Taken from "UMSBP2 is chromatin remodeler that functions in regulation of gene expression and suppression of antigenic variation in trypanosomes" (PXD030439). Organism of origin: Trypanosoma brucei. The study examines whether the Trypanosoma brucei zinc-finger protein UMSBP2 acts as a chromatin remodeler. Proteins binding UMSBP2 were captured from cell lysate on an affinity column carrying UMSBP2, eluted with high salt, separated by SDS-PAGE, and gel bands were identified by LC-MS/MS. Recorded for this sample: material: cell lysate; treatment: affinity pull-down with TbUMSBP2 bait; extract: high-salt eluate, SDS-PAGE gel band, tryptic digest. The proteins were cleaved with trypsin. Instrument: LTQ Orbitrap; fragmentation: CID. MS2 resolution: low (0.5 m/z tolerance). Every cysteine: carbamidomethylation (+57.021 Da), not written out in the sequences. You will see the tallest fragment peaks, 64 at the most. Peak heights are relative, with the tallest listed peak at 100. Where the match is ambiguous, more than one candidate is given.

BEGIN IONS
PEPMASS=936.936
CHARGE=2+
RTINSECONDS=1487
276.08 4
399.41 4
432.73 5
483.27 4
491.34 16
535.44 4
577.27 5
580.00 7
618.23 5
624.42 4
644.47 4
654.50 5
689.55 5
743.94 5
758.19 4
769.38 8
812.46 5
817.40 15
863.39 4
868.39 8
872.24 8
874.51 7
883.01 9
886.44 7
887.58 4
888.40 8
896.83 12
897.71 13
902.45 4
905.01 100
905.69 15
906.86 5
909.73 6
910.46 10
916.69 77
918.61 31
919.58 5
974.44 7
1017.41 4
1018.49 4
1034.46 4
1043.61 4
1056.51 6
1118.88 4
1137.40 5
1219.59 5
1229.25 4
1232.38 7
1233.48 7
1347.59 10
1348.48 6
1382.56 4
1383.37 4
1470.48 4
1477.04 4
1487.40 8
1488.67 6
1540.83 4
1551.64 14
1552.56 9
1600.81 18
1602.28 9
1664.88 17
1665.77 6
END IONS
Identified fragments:
  276.08 y2 +TR
  491.34 y5 +SAG
  817.40 y7 +YY
  1017.41 y9 +SL
  1347.59 y12 +DNT
  1551.64 y14 +GM[+15.9949]
  1664.88 y15 +I
  868.39 y16^2 +A
  1056.51 b10
  1219.59 b11 +Y
  1382.56 b12 +Y
  1540.83 b14 +SA
  1348.48 y12 M+1
  1383.37 b12 M+1
  1552.56 y14 M+1
  1665.77 y15 M+1
Suggested sequence: HAIGM[+15.9949]DNTSLYYSAGTR
Chance of being right: 0.90
Next best: n/a
Calculated mass: 1871.8472 Da
Backbone bonds with an ion: 10 of 16
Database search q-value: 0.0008
Neutral mass: 1871.857 Da
Stretches of unproven order: G4-M5, D6-T8, S9-L10, S13-A14, T16-R17